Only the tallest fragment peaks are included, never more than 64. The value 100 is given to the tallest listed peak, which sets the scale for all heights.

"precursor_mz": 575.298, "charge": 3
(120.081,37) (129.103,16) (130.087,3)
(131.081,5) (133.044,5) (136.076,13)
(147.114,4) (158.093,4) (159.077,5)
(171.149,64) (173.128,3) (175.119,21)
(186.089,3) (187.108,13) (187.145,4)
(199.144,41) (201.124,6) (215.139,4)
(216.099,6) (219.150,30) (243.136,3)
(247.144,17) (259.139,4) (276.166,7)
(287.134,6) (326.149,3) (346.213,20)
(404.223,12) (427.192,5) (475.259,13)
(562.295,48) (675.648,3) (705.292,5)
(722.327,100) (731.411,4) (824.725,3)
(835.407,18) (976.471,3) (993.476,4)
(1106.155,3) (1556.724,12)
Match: VVFVTGGAGTIC[Carbamidomethyl]SAQTR (confidence 0.99)
Modified residues: carbamidomethylation on C12
Molecular formula: C73H122N22O24S
Calculated monoisotopic mass: 1722.8723 Da
Explained intensity: 86%
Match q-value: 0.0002
Source protein: 2,4-dienoyl-CoA reductase [(3E)-enoyl-CoA-producing] (BJF96_g8481, A0A2J8BTY4)
Residues: 22-38
Neutral mass: 1722.872 Da
Residues the ladder does not order: V4-A8, G9-T10
Fragment assignments: imm F at 120.081 | int. TG-CO at 131.081 | imm C(cam) at 133.044 | y1-NH3 at 158.093 | int. TG at 159.077 | a2 at 171.149 | int. VT-CO at 173.128 | y1 at 175.119 | int. GGA at 186.089 | int. TI-CO at 187.145 | b2 at 199.144 | int. VT at 201.124 | int. TI at 215.139 | int. TGG at 216.099 | int. VF-CO at 219.150 | int. VF at 247.144 | y2-NH3 at 259.139 | y2 at 276.166 | int. SAQ at 287.134 | b3 at 346.213 | y3 at 404.223 | y4 at 475.259 | y5 at 562.295 | y6-NH3 at 705.292 | y6 at 722.327 | b8 at 731.411 | y7 at 835.407 | y9 at 993.476

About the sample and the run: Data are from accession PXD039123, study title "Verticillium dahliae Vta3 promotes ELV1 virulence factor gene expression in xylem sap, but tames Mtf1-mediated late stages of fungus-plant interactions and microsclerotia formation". Species: Verticillium dahliae JR2. Recorded for this sample: strain: JR2; material: mycelium; medium: potato dextrose medium; time: 5 days growth; extract: GFP-Trap pull-down eluate. Protein digestion was performed with trypsin. The instrument used was Q Exactive HF. Charge deconvolution was applied to those fragments whose charge was readable.